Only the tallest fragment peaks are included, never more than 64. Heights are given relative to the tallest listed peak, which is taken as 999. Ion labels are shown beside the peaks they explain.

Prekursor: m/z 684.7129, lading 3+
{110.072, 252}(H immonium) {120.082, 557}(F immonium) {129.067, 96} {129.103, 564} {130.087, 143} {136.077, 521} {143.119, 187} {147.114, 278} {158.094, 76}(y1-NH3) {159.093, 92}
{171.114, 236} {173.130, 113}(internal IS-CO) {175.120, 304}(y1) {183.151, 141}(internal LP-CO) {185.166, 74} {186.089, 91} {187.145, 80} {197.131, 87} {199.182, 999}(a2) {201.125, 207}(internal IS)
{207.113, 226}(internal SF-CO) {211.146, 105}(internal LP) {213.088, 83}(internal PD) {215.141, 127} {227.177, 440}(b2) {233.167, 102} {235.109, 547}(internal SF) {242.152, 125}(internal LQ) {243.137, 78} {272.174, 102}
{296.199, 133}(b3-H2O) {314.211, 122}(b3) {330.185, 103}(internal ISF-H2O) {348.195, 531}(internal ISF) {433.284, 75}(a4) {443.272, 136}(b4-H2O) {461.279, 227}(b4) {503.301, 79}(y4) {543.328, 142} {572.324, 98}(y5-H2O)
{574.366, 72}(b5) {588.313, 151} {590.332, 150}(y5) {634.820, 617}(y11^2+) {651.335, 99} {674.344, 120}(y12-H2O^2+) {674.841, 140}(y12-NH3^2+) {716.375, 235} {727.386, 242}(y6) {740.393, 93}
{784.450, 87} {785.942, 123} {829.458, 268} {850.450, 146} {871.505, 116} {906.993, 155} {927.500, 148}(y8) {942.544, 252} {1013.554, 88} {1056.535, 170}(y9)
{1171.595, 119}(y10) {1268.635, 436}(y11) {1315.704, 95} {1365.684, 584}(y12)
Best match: IISFLLPPDESLHSLQSR - very high
Molecular formula: C93H150N24O28
Theoretical neutral mass: 2051.1051 Da
Intensity explained: 63%
Bonds covered: 13 of 17
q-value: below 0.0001
Source protein: Inhibitor of nuclear factor kappa-B kinase subunit alpha (CHUK, O15111)
Organism: Homo sapiens
Observed mass: 2051.117 Da
Order not shown by the fragments: S11-L12, L15-S17

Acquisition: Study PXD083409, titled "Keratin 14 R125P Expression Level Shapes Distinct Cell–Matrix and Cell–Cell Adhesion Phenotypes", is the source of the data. The biological material was derived from Homo sapiens. The sample: material: integrin adhesion complexes from keratinocytes; time: 72 h culture; extract: DTBP-crosslinked integrin adhesion complex isolation, in-gel trypsin digestion. Proteolysis: trypsin. The instrument was Q Exactive HF.